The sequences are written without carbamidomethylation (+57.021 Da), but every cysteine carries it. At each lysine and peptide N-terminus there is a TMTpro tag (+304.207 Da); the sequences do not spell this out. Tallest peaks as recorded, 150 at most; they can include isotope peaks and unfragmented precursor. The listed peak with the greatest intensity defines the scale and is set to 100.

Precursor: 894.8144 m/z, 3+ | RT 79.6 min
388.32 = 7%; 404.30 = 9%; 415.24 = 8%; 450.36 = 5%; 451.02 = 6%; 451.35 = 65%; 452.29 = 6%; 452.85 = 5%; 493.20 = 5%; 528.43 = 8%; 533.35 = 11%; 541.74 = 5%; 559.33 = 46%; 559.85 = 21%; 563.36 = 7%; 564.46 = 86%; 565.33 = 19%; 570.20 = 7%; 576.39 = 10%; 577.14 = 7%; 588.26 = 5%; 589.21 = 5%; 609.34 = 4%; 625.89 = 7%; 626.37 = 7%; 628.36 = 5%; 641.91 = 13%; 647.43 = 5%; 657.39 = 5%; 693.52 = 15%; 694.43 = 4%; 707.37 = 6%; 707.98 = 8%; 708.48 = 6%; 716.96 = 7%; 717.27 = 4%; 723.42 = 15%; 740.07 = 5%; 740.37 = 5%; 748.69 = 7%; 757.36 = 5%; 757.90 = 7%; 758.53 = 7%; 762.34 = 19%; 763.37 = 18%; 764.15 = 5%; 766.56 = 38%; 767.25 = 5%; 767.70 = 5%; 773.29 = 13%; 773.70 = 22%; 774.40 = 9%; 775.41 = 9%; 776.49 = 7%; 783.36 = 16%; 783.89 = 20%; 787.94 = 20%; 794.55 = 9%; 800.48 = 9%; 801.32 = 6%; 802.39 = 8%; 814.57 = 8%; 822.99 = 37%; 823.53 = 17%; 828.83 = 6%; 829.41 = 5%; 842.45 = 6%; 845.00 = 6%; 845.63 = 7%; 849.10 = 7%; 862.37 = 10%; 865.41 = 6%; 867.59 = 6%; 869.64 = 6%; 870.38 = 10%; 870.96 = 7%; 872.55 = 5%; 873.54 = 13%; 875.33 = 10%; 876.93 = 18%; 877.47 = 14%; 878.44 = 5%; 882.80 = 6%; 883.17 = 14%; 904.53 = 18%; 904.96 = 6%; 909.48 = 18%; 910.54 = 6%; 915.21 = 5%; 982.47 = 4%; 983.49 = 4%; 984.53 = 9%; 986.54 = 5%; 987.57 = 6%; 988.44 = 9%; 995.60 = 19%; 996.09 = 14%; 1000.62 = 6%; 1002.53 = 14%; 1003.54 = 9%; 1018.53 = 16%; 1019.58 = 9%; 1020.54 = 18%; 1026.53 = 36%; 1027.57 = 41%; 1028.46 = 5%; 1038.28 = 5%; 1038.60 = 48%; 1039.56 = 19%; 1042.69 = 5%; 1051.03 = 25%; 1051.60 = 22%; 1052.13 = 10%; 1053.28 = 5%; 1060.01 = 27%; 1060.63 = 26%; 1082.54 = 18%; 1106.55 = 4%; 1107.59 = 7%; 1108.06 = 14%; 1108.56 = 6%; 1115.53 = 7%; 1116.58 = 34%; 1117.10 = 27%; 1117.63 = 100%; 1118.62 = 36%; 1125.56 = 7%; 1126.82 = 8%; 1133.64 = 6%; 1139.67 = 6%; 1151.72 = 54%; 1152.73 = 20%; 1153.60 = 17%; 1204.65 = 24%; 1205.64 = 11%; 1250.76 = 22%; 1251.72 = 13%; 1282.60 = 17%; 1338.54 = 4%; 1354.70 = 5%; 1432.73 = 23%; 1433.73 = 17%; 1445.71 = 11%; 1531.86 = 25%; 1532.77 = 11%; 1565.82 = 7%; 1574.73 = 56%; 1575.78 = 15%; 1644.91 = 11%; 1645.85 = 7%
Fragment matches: 451.35 -> y1+ +K, 564.46 -> y2+ +L, 693.52 -> y3+ +E, 794.55 -> y4+ +T, 909.48 -> y5+ +D, 1038.60 -> y6+ +E, 1151.72 -> y7+ +I, 576.39 -> y7++, 1250.76 -> y8+ +V, 740.07 -> y10++ +N[Deamidated]L, 1565.82 -> y11+ +S, 783.36 -> y11++, 404.30 -> b1+ +V, 533.35 -> b2+ +E, 647.43 -> b3+ +N, 904.53 -> b5+ +QE, 1117.63 -> b7+ +NV, 559.33 -> b7++, 1204.65 -> b8+ +S, 1432.73 -> b10+ +N[Deamidated]L, 716.96 -> b10++, 1531.86 -> b11+ +V, 766.56 -> b11++, 1644.91 -> b12+ +I, 822.99 -> b12++, 995.60 -> b15++ +EDT, 1060.01 -> b16++ +E, 1116.58 -> b17++ +L, 1133.64 -> y7-H2O+, 1051.03 -> b16-H2O++, 1018.53 -> b6+ or y15++, 452.29 -> y1+ iso1, 565.33 -> y2+ iso1, 694.43 -> y3+ iso1, 910.54 -> y5+ iso1, 1039.56 -> y6+ iso1, 1118.62 -> b7+ iso1, 1152.73 -> y7+ iso1, 1205.64 -> b8+ iso1, 1251.72 -> y8+ iso1, 1433.73 -> b10+ iso1, 1532.77 -> b11+ iso1, 1645.85 -> b12+ iso1
Rank 1: VENQENVSN[Deamidated]LVIEDTELK 80% or VENQEN[Deamidated]VSNLVIEDTELK 15%
From protein: Adenylyl cyclase-associated protein 1 (CAP1, Q01518)
Residues: 331-348
Precursor neutral mass: 2681.421 Da

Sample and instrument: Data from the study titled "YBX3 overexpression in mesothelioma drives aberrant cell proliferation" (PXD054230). This sample is of Homo sapiens origin. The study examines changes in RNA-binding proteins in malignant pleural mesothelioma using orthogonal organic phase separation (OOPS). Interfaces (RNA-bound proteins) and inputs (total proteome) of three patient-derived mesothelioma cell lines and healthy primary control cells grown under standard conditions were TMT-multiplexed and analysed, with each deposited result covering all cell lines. Experimental condition: material: cultured cells; mixed conditions: mesothelioma patient-derived cell lines 7T, 8T, 13T and healthy primary control cells. Protease used: trypsin. Mass spectrometer: Orbitrap Fusion Lumos. Fragmentation method: CID. Fragment tolerance: 0.5 m/z.